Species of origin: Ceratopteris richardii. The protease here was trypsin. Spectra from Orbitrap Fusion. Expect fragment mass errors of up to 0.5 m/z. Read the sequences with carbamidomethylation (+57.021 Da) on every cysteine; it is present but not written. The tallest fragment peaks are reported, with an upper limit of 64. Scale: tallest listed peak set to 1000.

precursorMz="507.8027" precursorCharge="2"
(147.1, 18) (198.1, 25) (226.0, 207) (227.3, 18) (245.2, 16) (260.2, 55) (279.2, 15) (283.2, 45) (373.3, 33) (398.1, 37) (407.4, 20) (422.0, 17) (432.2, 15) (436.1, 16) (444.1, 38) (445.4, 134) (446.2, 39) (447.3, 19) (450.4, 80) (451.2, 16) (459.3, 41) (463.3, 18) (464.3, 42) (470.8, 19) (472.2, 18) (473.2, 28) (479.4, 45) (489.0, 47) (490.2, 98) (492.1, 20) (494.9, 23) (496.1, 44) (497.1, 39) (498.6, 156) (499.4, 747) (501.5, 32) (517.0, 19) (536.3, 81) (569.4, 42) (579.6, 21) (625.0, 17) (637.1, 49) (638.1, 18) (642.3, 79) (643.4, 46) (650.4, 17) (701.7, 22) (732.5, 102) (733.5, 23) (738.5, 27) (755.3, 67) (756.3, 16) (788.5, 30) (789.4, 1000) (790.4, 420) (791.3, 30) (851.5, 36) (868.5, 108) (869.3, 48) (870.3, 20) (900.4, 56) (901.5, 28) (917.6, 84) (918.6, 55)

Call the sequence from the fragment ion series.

Neutral precursor mass: 1013.591 Da, from m/z 507.8027 at charge 2+.

The y ions, taken from the C-terminus, build up from water plus a proton (19.018):
y2 260.2: +241.2 = a mass that would fit K/Q + L/I
y3 373.3: +113.1 = L/I
y4 536.3: +163.0 = Y
y6 732.5: +196.2 = a mass that would fit P + V
y7 789.4: +56.9 = G
y8 917.6: +128.2 = K/Q
The whole peptide (MH+) lies 97.0 above the last y ion, matching P

From the N-terminus, the b series, with one proton (1.007) as its origin:
b2 226.0: +225.0 = a mass that would fit K/Q + P
b3 283.2: +57.2 = G
b5 479.4: +196.2 = a mass that would fit P + V
b6 642.3: +162.9 = Y
b7 755.3: +113.0 = L/I
b8 868.5: +113.2 = L/I
Mass difference, last b ion to MH+ minus H2O: 128.1 = K/Q

Putting the steps together: P(K/Q)G[196.2]YLL(K/Q). This is not a full sequence. Any L could be I.

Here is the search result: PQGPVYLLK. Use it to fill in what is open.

Gap 196.2 -> PV (196.121)
Peptide mass: 1013.591 Da (calculated).

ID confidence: secure, 99%
Assignments: 260.2 (y2 +LK), 373.3 (y3 +L), 536.3 (y4 +Y), 732.5 (y6 +PV), 789.4 (y7 +G), 917.6 (y8 +Q), 459.3 (y8(2+)), 226.0 (b2 +PQ), 283.2 (b3 +G), 479.4 (b5 +PV), 642.3 (b6 +Y), 755.3 (b7 +L), 868.5 (b8 +L), 900.4 (y8-NH3), 738.5 (b7-NH3), 851.5 (b8-NH3), 198.1 (a2), 498.6 (prec-H2O(2+)), 733.5 (y6 13C), 756.3 (b7 13C), 790.4 (y7 13C), 869.3 (b8 13C), 901.5 (y8-NH3 13C), 918.6 (y8 13C)